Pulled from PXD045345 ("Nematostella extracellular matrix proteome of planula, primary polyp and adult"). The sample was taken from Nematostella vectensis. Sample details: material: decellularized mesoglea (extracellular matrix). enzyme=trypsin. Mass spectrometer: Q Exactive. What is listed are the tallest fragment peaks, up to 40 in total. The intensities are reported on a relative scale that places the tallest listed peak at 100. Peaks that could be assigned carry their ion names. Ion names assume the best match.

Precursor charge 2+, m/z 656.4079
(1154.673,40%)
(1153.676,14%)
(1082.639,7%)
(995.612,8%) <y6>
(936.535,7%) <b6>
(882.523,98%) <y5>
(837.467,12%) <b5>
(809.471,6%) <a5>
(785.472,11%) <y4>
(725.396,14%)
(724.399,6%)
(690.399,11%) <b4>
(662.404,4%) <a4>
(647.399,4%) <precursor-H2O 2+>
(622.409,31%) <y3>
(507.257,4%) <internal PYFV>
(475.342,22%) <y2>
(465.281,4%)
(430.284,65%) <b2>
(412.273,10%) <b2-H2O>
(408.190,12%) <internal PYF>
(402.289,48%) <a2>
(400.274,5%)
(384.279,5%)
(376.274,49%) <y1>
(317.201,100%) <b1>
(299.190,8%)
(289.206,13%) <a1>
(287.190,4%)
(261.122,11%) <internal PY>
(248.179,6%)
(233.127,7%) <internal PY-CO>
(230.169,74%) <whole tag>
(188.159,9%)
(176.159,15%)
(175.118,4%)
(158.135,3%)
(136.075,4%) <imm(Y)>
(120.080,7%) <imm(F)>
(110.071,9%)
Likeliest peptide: [TMT6plex]-SIPYFVK[TMT6plex] (confidence 99%)
Mods: a TMT 6/10/11-plex tag on the N-terminus and a TMT 6/10/11-plex tag on K7; Theoretical neutral mass: 1310.8004 Da; Mass error: +0.6 ppm; Matched intensity: 80%; Cleavages seen: 6 of 6; Protein match: phosphoglucomutase (alpha-D-glucose-1,6-bisphosphate-dependent) (NEMVEDRAFT_v1g235307, A7SDH5); Protein positions: 319-325; Species: Nematostella vectensis